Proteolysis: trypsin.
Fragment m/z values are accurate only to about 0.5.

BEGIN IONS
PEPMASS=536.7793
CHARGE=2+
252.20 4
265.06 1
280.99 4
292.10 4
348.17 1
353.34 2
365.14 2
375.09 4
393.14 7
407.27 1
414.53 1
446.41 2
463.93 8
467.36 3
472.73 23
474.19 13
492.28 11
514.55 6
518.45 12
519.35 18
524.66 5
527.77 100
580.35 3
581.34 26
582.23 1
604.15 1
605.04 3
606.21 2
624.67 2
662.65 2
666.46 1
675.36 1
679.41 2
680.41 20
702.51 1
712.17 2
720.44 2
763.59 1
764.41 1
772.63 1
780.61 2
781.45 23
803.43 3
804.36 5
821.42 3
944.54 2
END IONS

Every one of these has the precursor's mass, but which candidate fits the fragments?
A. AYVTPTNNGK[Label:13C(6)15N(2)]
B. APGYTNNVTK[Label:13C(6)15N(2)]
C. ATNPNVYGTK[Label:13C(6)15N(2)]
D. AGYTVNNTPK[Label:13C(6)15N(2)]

Answer: D

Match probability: 0.99
Fragment ions:
527.77	precursor-H2O++
581.34	y5
781.45	y7
472.73	y8++
680.41	y6
474.19	b5-H2O
492.28	b5
393.14	b4
804.36	b8-NH3
252.20	y2
292.10	b3
375.09	b4-H2O
467.36	y4
821.42	b8
803.43	b8-H2O
944.54	y8
353.34	y3
582.23	y5 iso1